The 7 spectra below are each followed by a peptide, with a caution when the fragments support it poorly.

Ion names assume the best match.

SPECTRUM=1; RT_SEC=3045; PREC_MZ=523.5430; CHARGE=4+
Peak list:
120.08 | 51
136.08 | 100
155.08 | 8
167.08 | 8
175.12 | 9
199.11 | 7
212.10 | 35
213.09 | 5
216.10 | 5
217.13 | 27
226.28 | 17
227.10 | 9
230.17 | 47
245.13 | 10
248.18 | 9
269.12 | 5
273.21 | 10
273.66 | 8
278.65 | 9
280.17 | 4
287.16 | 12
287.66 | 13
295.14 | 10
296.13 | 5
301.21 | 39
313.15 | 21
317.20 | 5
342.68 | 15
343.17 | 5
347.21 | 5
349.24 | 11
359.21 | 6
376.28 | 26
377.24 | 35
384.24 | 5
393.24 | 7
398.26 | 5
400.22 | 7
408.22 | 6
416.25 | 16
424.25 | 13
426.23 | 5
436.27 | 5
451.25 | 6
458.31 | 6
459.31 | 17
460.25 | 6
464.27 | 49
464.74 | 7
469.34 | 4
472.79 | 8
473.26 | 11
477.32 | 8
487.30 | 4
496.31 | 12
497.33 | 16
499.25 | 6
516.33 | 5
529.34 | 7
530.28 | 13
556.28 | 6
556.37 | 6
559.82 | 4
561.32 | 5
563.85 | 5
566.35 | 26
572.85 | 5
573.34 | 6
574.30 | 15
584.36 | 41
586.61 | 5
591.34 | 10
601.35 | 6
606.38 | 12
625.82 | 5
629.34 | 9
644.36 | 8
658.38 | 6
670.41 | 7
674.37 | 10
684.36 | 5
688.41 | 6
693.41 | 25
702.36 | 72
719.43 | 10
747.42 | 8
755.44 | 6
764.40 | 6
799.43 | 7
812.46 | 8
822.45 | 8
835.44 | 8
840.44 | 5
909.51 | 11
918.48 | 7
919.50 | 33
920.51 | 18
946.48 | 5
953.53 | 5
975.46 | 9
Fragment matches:
376.28 y1
459.31 y2
606.38 y3
693.41 y4
347.21 y4++
822.45 y5
919.50 y6
460.25 y6++
301.21 b1
398.26 b2
497.33 b3
584.36 b4
747.42 b5
451.25 y6-H2O++
566.35 b4-H2O
273.21 a1
469.34 a3
719.43 a5
295.14 internal PNT-H2O
313.15 internal PNT
426.23 internal PNTL
120.08 immonium F
136.08 immonium Y
230.17 whole tag
Peptide call: [TMT6plex]-APVSYPNTLPESFT[Dehydrated]K[TMT6plex] (probable)
Backbone bonds with an ion: 11 of 14

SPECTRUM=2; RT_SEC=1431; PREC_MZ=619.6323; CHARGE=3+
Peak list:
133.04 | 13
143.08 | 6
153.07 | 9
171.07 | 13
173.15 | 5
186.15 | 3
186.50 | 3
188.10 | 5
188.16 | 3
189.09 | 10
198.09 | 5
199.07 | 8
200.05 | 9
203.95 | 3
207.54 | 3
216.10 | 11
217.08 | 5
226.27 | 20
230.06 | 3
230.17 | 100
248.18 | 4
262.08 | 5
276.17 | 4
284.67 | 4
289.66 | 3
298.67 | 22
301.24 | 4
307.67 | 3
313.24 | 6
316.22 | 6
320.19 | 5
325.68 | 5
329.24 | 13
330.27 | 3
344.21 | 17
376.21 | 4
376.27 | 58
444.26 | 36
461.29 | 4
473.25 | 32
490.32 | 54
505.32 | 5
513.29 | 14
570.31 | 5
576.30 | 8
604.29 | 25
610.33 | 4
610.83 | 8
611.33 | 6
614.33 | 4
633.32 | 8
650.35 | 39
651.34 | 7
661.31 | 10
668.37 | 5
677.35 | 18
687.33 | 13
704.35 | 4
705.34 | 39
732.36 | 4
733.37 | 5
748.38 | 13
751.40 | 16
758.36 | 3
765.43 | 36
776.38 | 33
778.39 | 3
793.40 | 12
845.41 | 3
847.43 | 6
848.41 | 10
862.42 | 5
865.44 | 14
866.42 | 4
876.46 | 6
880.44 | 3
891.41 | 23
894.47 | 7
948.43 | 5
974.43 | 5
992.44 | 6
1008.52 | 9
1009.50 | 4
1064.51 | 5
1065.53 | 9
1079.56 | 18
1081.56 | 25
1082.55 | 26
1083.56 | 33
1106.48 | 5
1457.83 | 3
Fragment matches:
376.27 y1
490.32 y2
650.35 y3
325.68 y3++
751.40 y4
865.44 y5
329.24 b1
444.26 b2
604.29 b3
705.34 b4
776.38 b5
891.41 b6
992.44 b7
1106.48 b8
633.32 y3-NH3
847.43 y5-H2O
848.41 y5-NH3
687.33 b4-H2O
758.36 b5-H2O
301.24 a1
576.30 a3
677.35 a4
748.38 a5
133.04 immonium C(cam)
230.17 whole tag
Peptide call: [TMT6plex]-VDC[Carbamidomethyl]TAN[Deamidated]TNTC[Carbamidomethyl]NK[TMT6plex] (confident)
Backbone bonds with an ion: 11 of 11

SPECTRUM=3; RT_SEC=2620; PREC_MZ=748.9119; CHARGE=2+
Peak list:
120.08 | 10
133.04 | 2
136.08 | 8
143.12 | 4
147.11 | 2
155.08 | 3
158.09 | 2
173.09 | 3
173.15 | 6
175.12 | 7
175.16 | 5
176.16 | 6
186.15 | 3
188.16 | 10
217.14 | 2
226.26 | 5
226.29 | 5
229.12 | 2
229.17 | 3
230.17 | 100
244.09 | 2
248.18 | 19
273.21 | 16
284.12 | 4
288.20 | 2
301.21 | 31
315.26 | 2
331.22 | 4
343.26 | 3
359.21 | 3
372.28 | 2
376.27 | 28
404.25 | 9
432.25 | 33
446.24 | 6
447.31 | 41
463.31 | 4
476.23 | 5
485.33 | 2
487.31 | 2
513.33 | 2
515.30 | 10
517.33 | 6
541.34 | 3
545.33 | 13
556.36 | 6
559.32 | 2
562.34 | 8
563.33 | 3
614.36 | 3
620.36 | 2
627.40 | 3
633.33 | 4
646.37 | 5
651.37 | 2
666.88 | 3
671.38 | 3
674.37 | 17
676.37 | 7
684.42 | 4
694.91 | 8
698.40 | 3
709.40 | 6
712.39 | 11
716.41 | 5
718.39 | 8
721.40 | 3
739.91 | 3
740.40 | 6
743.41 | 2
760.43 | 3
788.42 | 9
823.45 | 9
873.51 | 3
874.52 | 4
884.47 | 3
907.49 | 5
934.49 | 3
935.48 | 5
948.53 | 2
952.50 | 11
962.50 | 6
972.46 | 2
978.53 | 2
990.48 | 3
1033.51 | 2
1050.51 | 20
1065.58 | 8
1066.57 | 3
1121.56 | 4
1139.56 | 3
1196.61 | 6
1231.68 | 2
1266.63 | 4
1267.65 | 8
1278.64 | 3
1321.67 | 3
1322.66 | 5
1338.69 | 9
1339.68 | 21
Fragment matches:
376.27 y1
447.31 y2
562.34 y3
709.40 y4
823.45 y5
952.50 y6
1065.58 y7
1196.61 y8
301.21 b1
432.25 b2
545.33 b3
674.37 b4
788.42 b5
935.48 b6
1050.51 b7
1121.56 b8
934.49 y6-H2O
273.21 a1
404.25 a2
517.33 a3
760.43 a5
907.49 a6
739.91 parent-H2O++
740.40 parent-NH3++
244.09 internal EN
120.08 immonium F
230.17 whole tag
Peptide call: [TMT6plex]-AMIENFN[Deamidated]AK[TMT6plex] (confident)
Backbone bonds with an ion: 8 of 8

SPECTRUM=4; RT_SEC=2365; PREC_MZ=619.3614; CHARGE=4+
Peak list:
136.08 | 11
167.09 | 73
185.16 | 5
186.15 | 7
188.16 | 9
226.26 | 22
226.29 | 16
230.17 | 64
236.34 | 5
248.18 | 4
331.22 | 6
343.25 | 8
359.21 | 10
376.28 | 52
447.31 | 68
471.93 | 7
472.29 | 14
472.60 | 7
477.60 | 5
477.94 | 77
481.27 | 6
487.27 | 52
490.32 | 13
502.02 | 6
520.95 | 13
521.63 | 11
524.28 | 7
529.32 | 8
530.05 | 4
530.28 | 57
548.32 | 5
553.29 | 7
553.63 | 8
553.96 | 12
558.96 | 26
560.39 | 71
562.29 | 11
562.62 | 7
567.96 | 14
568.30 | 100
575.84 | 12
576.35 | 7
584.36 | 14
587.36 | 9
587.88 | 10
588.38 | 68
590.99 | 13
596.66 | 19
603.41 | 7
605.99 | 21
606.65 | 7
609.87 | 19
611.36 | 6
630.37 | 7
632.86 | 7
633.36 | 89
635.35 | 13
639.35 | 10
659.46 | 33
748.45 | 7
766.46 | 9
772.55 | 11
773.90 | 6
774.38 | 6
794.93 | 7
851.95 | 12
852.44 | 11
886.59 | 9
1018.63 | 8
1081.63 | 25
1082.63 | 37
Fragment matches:
376.28 y1
447.31 y2
560.39 y3
659.46 y4
772.55 y5
886.59 y6
343.25 b1
529.32 b3
630.37 b4
575.84 b6++
633.36 b7++
487.27 b8+++
794.93 b9++
530.28 b9+++
851.95 b10++
568.30 b10+++
605.99 b11+++
136.08 immonium Y
230.17 whole tag
Peptide call: [TMT6plex]-LGETYK[TMT6plex]DH[Carbamidomethyl]ENIVIAK[TMT6plex] (likely)

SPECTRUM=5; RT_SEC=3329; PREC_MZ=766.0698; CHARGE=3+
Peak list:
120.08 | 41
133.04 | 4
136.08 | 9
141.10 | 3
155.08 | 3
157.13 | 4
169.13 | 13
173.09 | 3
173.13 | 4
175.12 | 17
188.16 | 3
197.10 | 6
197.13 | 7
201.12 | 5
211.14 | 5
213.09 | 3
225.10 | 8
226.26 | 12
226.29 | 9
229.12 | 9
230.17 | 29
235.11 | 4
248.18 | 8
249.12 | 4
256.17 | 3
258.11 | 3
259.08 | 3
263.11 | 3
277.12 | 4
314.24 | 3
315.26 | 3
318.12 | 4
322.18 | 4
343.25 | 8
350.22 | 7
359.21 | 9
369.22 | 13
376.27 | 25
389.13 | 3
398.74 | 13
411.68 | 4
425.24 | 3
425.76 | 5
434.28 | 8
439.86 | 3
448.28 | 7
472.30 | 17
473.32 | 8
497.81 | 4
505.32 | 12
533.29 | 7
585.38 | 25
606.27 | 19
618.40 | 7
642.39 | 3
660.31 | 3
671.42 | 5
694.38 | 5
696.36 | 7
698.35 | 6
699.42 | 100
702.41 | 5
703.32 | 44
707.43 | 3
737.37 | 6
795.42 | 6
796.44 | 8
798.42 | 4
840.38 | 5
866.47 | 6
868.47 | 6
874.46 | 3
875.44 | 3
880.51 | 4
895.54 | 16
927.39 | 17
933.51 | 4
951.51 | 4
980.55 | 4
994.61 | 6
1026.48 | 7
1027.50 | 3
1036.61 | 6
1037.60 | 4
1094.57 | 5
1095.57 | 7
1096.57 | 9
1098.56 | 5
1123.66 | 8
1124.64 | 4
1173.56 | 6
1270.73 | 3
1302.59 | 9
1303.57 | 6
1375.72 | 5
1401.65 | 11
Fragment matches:
175.12 y1
606.27 y5
703.32 y6
840.38 y7
1026.48 y9
1173.56 y10
1302.59 y11
1401.65 y12
359.21 b1
472.30 b2
585.38 b3
699.42 b4
895.54 b6
994.61 b7
1123.66 b8
1270.73 b9
318.12 y2-NH3
671.42 a4
169.13 internal PV-CO
197.10 internal SH-CO
197.13 internal PV
201.12 internal VE-CO
225.10 internal SH
229.12 internal VE
425.24 internal PVVE
120.08 immonium F
133.04 immonium C(cam)
230.17 whole tag
Peptide call: [TMT6plex]-ELLNPVVEFVSHPST[Dehydrated]TC[Carbamidomethyl]R (unlikely) / [TMT6plex]-ELLNPVVEFVSHPSTT[Dehydrated]C[Carbamidomethyl]R (unlikely) / [TMT6plex]-ELLNPVVEFVSHPS[Dehydrated]TTC[Carbamidomethyl]R (unlikely)
Same sequence; the site is what is uncertain.

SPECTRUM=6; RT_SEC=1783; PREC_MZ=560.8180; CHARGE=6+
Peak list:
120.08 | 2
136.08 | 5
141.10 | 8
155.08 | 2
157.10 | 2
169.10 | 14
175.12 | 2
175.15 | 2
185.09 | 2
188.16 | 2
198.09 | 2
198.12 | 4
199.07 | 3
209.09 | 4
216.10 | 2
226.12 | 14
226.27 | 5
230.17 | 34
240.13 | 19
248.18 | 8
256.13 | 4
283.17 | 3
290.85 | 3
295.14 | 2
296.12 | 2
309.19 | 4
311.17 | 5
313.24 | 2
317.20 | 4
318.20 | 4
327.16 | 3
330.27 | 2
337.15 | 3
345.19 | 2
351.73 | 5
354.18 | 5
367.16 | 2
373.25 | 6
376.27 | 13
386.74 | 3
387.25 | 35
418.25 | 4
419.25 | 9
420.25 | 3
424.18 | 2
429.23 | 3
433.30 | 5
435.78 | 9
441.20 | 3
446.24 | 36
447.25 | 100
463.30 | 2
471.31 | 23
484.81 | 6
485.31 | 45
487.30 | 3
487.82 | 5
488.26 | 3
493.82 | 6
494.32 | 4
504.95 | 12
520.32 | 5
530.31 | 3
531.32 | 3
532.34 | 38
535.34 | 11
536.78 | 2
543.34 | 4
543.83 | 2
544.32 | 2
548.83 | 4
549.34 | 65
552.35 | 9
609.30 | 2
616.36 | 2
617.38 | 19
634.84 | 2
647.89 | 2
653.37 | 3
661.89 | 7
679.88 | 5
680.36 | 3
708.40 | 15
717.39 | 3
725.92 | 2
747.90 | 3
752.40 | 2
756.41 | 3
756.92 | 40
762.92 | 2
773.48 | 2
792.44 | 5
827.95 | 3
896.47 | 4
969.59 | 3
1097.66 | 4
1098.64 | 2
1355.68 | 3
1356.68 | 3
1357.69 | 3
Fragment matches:
376.27 y1
433.30 y2
520.32 y3
617.38 y4
309.19 y4++
487.82 y5++
552.35 y6++
679.88 y9++
708.40 y10++
756.92 y11++
504.95 y11+++
792.44 y12++
827.95 y13++
345.19 b1
351.73 b2++
387.25 b3++
435.78 b4++
485.31 b5++
1097.66 b6
549.34 b6++
661.89 b8++
725.92 b9++
543.34 y6-H2O++
543.83 y6-NH3++
653.37 b8-NH3++
317.20 a1
198.09 internal GGT[Dehydrated]
226.12 internal APG
240.13 internal PAA
256.13 internal SPA
311.17 internal PAAA
327.16 internal SPAA
354.18 internal QPQ
609.30 internal PQQSPA
230.17 whole tag
Peptide call: [TMT6plex]-DK[TMT6plex]APVQPQQSPAAAPGGT[Dehydrated]DEK[TMT6plex]PSGK[TMT6plex] (possible) / [TMT6plex]-DK[TMT6plex]APVQPQQSPAAAPGGTDE[Dehydrated]K[TMT6plex]PSGK[TMT6plex] (unlikely) / [TMT6plex]-DK[TMT6plex]APVQPQQSPAAAPGGTD[Dehydrated]EK[TMT6plex]PSGK[TMT6plex] (unlikely)
Same sequence; the site is what is uncertain.

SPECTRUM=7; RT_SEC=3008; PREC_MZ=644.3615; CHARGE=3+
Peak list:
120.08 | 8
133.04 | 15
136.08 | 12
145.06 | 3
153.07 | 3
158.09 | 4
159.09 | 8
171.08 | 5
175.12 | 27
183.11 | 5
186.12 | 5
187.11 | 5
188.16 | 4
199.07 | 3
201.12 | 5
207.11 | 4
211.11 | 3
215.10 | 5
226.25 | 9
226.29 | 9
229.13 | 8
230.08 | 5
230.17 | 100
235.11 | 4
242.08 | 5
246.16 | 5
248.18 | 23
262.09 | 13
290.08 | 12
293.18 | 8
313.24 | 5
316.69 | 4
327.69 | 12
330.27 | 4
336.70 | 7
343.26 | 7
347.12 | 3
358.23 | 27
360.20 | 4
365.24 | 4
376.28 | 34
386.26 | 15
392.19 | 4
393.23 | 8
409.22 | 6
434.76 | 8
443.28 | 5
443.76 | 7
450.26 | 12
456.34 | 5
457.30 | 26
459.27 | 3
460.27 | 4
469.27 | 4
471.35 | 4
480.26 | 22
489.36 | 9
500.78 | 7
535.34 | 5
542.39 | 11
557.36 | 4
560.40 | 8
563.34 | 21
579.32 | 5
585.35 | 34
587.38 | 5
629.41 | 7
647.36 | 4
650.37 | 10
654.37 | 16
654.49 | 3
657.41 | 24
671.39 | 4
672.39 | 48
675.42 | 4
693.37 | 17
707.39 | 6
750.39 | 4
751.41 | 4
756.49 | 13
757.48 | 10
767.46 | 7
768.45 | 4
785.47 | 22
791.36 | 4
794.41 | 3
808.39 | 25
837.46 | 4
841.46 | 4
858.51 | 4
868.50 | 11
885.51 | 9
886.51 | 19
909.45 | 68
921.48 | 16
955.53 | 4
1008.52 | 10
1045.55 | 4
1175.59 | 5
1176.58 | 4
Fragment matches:
376.28 y1
489.36 y2
560.40 y3
657.41 y4
756.49 y5
885.51 y6
1045.55 y7
358.23 b1
457.30 b2
585.35 b3
672.39 b4
785.47 b5
886.51 b6
1175.59 b8
471.35 y2-H2O
542.39 y3-H2O
434.76 y6-NH3++
654.37 b4-H2O
767.46 b5-H2O
768.45 b5-NH3
868.50 b6-H2O
557.36 a3
757.48 a5
133.04 immonium C(cam)
230.17 whole tag
Peptide call: [TMT6plex]-QVQSLTC[Carbamidomethyl]EVD[Dehydrated]ALK[TMT6plex] (probable)
Backbone bonds with an ion: 12 of 12

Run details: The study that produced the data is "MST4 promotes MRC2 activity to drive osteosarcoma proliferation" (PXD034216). Species of origin: Homo sapiens. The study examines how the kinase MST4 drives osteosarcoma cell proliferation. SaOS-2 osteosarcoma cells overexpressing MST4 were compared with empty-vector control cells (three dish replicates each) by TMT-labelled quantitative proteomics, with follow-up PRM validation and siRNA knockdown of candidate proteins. Sample details: strain: SaOS-2; material: osteosarcoma cells; tmt mix: MST4 overexpression and empty vector control, three replicates each. Enzyme: trypsin. MS2 spectra: HCD, acquired on Orbitrap Fusion.